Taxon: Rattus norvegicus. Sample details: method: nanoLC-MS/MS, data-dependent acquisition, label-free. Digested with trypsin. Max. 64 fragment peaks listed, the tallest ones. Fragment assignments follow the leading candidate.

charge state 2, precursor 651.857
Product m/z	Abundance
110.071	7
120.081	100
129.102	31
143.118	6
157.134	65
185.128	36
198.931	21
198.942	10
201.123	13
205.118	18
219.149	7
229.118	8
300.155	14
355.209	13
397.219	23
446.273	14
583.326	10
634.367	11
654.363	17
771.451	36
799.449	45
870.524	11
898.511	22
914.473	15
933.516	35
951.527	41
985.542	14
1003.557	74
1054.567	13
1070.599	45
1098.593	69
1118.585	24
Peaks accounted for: 205.118 [y2] | 1003.557 [y9] | 1118.585 [y10] | 185.128 [b2] | 300.155 [b3] | 654.363 [b6] | 951.527 [b9] | 1098.593 [b10] | 985.542 [y9-H2O] | 933.516 [b9-H2O] | 157.134 [a2] | 1070.599 [a10] | 201.123 [int. VT] | 229.118 [int. LD] | 355.209 [int. PTR] | 120.081 [imm(F)]
Candidates:
1) ALDPTRPVTFVS	90%
Mods: none | Bond coverage: 5 of 11 | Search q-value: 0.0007 | Protein: Beta-glucuronidase (Gusb, P06760) | Protein positions: 468-479 | Peptide ends: one end was not made by the enzyme